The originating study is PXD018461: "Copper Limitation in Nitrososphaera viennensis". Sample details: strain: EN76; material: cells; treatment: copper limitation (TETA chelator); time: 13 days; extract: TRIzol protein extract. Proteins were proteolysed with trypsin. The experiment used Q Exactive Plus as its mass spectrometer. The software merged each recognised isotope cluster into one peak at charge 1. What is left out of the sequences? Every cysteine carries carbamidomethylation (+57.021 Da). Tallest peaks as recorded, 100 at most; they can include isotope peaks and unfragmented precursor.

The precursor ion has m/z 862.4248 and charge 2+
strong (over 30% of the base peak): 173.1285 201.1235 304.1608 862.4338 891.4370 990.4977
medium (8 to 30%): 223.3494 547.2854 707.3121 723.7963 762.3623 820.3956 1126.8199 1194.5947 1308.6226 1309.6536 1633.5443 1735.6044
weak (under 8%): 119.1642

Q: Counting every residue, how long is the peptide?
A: 15 residues long.

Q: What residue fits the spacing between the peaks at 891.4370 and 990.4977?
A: The residue mass of valine (V) is 99.0684, which matches the gap of 99.0607.

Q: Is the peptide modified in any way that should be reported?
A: None to report.

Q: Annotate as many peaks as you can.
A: 173.1285 [a2], 201.1235 [b2], 304.1608 [y2], 547.2854 [y4], 707.3121 [y5], 762.3623 [y13(2+)], 820.3956 [y6], 891.4370 [y7], 990.4977 [y8], 1194.5947 [y10], 1308.6226 [y11]

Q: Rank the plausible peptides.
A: SLSQNGFVAICKDER [confident]

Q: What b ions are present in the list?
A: b2.

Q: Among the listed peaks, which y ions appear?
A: y2, y4, y5, y6, y7, y8, y10, y11 and y13.

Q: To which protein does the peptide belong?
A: Histidinol dehydrogenase (hisD, A0A060HU31), residues 304 to 318.